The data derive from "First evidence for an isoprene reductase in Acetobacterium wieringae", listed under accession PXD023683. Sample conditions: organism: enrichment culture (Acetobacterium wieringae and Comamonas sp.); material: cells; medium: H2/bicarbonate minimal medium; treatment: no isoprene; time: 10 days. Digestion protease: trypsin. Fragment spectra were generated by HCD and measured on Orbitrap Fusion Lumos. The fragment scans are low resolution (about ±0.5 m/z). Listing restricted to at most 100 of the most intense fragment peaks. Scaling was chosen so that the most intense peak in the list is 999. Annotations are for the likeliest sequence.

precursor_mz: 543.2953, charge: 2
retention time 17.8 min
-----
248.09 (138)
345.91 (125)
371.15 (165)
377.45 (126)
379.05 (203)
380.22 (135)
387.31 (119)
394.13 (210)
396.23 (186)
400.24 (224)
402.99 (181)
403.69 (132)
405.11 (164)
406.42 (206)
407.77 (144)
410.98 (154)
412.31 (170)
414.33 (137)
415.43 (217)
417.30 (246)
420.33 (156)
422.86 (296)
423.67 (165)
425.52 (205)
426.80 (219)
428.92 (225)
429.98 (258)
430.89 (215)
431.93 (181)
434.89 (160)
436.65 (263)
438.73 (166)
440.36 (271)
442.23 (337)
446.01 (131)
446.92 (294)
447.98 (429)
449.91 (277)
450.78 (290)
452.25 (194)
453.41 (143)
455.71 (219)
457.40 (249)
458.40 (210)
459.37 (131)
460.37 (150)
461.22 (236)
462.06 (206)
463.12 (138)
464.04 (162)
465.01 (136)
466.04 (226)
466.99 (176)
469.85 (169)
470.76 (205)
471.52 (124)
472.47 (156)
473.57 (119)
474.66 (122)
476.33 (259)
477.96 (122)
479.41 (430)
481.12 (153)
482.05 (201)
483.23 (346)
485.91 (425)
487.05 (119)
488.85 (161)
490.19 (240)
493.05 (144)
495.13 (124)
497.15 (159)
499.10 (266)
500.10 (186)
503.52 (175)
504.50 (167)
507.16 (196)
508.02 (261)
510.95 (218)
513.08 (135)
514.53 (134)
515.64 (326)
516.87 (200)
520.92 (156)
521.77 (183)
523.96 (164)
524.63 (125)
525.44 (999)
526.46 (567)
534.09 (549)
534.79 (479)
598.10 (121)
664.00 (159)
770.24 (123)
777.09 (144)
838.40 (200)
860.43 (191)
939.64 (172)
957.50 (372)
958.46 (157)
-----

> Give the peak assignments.
248.09  y(2) +TK
860.43  y(7)
957.50  y(8) +P
479.41  y(8)++
483.23  b(4)
838.40  b(7) +PEE
534.09  p-H2O++
958.46  y(8) iso1

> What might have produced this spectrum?
- KPEKPEETK, 0.90

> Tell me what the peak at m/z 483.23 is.
It is b(4) at m/z 483.23: the first 4 residues (KPEK), charge 1+.

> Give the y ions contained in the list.
y2, y7 and y8.